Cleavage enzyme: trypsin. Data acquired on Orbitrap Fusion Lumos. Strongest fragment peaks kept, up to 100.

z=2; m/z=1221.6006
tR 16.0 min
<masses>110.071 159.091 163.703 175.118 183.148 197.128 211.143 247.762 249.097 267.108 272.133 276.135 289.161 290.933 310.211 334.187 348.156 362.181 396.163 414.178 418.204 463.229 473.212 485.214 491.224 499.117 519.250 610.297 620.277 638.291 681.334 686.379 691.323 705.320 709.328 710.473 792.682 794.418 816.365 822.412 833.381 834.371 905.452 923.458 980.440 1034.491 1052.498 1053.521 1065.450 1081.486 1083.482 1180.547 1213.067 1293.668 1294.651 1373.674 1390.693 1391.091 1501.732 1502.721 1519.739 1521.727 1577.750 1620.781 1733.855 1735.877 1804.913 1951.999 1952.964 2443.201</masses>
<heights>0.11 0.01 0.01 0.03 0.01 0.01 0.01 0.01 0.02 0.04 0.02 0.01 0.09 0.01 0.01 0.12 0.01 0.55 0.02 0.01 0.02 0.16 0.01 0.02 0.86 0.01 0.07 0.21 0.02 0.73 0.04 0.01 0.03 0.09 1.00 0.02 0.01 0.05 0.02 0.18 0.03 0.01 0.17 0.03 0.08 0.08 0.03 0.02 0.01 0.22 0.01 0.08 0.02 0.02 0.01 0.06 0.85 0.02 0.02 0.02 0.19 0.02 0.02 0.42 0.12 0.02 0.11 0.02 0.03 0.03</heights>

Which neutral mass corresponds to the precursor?
First m/z − 1.00728, then × 2: 2441.187 Da.

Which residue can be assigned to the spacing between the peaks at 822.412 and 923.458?
Gap of 101.046 observed, consistent with residue mass 101.048 for threonine (T).

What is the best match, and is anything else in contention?
#1 [Gln->pyro-Glu]-QLHEFAITEPLVTFQGETENR (99%)

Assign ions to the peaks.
[(709.328, "b6"), (491.224, "b4"), (1390.693, "y12"), (638.291, "b5"), (362.181, "b3"), (1620.781, "y14"), (1081.486, "y9"), (610.297, "a5"), (1519.739, "y13"), (822.412, "b7"), (905.452, "b8-H2O"), (463.229, "a4"), (1733.855, "y15"), (334.187, "a3"), (110.071, "immonium H"), (1804.913, "y16"), (705.320, "y6"), (289.161, "y2"), (1180.547, "y10"), (1034.491, "b9-H2O"), (980.440, "y8"), (519.250, "y4"), (1373.674, "y12-NH3"), (794.418, "a7"), (681.334, "a6"), (267.108, "int. HE"), (923.458, "b8"), (175.118, "y1"), (691.323, "b6-H2O"), (833.381, "y7"), (1052.498, "b9"), (1502.721, "y13-NH3"), (249.097, "int. HE-H2O"), (272.133, "y2-NH3"), (620.277, "b5-H2O"), (396.163, "int. HEF-H2O"), (1501.732, "y13-H2O"), (485.214, "int. HEFA"), (418.204, "y3"), (310.211, "int. PLV"), (414.178, "int. HEF"), (211.143, "int. PL"), (348.156, "int. EFA"), (197.128, "a2"), (473.212, "b4-H2O"), (183.148, "int. PL-CO"), (276.135, "int. FQ")]

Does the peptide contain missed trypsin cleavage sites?
None were missed.

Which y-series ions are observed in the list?
y1, y2, y3, y4, y6, y7, y8, y9, y10, y12, y13, y14, y15 and y16.

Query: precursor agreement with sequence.
The error is +0.1 ppm, given a calculated m/z of 1221.6004.

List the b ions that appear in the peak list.
b3, b4, b5, b6, b7, b8 and b9.